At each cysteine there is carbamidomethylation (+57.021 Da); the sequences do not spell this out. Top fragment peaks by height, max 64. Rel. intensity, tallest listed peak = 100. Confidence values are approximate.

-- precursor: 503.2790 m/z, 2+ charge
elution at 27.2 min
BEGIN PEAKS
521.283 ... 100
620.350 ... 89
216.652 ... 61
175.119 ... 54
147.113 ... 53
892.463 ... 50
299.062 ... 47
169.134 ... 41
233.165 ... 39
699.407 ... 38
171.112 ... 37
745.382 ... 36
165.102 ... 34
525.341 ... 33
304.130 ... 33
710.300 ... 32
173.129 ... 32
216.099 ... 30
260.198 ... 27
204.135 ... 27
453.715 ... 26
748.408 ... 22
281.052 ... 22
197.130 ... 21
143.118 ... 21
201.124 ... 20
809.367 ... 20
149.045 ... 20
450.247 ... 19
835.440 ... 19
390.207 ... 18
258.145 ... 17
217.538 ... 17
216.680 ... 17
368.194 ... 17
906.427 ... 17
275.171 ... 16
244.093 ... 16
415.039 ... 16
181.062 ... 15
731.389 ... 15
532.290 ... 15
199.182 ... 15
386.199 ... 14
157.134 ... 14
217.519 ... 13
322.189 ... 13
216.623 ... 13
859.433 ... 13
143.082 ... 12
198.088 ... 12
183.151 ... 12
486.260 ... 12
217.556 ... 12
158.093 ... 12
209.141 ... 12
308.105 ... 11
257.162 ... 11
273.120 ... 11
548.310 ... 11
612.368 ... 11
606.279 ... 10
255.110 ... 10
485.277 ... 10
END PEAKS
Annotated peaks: 521.283 = y4 | 620.350 = y5 | 175.119 = y1 | 892.463 = y8 | 171.112 = b2 | 748.408 = y6 | 143.118 = a2 | 450.247 = y3 | 835.440 = y7 | 258.145 = b3 | 368.194 = b4-H2O | 731.389 = y6-NH3 | 386.199 = b4 | 322.189 = y2 | 158.093 = y1-NH3 | 273.120 = internal GSQ | 255.110 = internal GSQ-H2O | 485.277 = b5
Rank 1: LGSQVAQFR (0.99)
Formula: C44H72N14O13; Theoretical neutral mass: 1004.5403 Da; Mass error: +3.1 ppm; Intensity explained: 34%; Bonds covered: 8 of 8; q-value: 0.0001; Taxon: Bos taurus; Order not shown by the fragments: none

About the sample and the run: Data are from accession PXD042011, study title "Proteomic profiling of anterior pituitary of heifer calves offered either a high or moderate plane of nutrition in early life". Taxon: Bos taurus. Proteolytic enzyme: trypsin. Setup: Q Exactive HF, HCD.